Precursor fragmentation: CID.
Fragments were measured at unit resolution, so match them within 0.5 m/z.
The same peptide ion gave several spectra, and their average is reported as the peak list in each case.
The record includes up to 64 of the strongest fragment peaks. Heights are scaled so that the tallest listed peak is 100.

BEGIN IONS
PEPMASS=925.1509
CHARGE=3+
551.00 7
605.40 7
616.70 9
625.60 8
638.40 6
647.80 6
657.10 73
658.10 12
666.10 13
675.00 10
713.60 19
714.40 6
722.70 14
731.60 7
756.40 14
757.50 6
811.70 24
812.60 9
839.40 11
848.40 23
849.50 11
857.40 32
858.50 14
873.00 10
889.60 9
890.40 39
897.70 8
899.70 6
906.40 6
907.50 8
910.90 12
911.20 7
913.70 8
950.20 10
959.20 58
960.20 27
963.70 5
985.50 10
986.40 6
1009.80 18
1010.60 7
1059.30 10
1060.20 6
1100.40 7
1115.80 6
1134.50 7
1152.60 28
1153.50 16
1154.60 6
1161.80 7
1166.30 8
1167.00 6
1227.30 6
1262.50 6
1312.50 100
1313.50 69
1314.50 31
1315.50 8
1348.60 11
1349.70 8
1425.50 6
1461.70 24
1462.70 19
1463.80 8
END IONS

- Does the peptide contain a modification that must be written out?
  None to report.

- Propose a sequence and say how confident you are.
  KAGWTIVTPPTPVIPDDHPLWMSSK (very strong)

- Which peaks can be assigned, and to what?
  y11 at 1312.50, y11^2 or b6 at 657.10, y11 M+1 at 1313.50, y17^2 at 959.20, b8 at 857.40, b11 at 1152.60, y14^2 at 811.70, b14 at 1461.70, y7 at 848.40, b14 M+1 at 1462.70, y12^2 at 713.60, y18^2 at 1009.80, b11 M+1 at 1153.50, b7 at 756.40, b8 M+1 at 858.50, y16^2 at 910.90, b8-H2O at 839.40, b13 at 1348.60, y7 M+1 at 849.50, y8 at 985.50, b13^2 at 675.00, y21^2 at 1166.30, b13 M+1 at 1349.70, b14^2 at 731.60, b21^2 at 1161.80, b11-H2O at 1134.50, y9 at 1100.40, y12 at 1425.50, b7 M+1 at 757.50, y8 M+1 at 986.40, b22^2 at 1227.30, b18^2 at 963.70